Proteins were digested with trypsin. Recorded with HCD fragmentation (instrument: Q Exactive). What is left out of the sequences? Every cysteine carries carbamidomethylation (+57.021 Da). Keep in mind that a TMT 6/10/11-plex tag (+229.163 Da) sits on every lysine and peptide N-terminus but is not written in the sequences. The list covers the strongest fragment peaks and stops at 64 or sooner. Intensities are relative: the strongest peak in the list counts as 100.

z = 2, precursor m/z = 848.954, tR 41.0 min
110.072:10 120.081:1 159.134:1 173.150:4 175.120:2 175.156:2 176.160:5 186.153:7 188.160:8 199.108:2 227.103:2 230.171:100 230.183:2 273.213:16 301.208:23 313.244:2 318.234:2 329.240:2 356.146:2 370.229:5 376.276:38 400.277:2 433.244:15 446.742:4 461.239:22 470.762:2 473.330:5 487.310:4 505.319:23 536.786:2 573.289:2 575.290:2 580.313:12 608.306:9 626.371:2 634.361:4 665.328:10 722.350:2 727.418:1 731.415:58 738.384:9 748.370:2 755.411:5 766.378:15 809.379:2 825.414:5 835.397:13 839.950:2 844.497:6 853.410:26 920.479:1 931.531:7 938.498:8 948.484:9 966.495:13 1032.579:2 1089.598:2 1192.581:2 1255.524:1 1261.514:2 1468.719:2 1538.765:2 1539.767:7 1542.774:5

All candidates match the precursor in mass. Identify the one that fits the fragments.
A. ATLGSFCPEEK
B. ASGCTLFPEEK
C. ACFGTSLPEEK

It is C, ACFGTSLPEEK. In terms of matched b and y ions, the counts are 7 for A, 7 for B and 16 for C.

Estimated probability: 99%
Fragment assignments: 376.276 is y1, 505.319 is y2, 634.361 is y3, 731.415 is y4, 844.497 is y5, 931.531 is y6, 1032.579 is y7, 1089.598 is y8, 301.208 is b1, 461.239 is b2, 608.306 is b3, 665.328 is b4, 766.378 is b5, 853.410 is b6, 966.495 is b7, 1192.581 is b9, 487.310 is y2-18, 536.786 is y8-17^2+, 748.370 is b5-18, 835.397 is b6-18, 948.484 is b7-18, 273.213 is a1, 433.244 is a2, 580.313 is a3, 738.384 is a5, 825.414 is a6, 938.498 is a7, 839.950 is parent-18^2+, 199.108 is internal-PE-28, 227.103 is internal-PE, 356.146 is internal-PEE, 120.081 is imm F, 230.171 is cleaved tag